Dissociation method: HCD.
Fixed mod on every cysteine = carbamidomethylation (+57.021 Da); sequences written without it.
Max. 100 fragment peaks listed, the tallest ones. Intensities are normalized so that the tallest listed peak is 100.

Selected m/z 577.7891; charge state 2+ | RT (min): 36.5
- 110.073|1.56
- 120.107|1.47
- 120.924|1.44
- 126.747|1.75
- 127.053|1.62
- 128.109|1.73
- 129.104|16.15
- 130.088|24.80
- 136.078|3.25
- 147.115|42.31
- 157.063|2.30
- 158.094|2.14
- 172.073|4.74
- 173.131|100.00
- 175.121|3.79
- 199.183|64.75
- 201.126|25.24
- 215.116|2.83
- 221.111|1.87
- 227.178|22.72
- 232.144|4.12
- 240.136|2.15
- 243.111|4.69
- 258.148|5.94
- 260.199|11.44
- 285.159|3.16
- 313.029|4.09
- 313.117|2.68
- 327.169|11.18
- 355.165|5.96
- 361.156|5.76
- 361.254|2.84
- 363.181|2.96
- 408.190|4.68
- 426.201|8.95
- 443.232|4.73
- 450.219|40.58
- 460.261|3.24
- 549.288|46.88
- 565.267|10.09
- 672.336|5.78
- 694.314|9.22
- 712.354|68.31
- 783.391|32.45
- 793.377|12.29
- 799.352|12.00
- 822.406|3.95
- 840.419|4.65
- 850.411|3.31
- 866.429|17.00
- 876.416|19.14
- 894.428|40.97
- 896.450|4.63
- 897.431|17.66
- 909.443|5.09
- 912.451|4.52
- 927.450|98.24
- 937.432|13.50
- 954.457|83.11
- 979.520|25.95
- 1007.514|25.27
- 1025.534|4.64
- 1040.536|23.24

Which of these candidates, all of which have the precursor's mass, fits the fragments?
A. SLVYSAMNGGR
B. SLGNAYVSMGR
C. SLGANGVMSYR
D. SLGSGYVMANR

B: SLGNAYVSMGR.

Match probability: 0.99
Fragment ions: Imm-Y at 136.078, y1-NH3 at 158.094, internal GN at 172.073, a2 at 173.131, y1 at 175.121, b2 at 201.126, y2-NH3 at 215.116, y2 at 232.144, b3-H2O at 240.136, internal GNA at 243.111, b3 at 258.148, internal LGN at 285.159, b4-NH3 at 355.165, y3 at 363.181, b5-NH3 at 426.201, b5 at 443.232, y4 at 450.219, y5 at 549.288, y6 at 712.354, y7 at 783.391, y8 at 897.431, y9-NH3 at 937.432, y9 at 954.457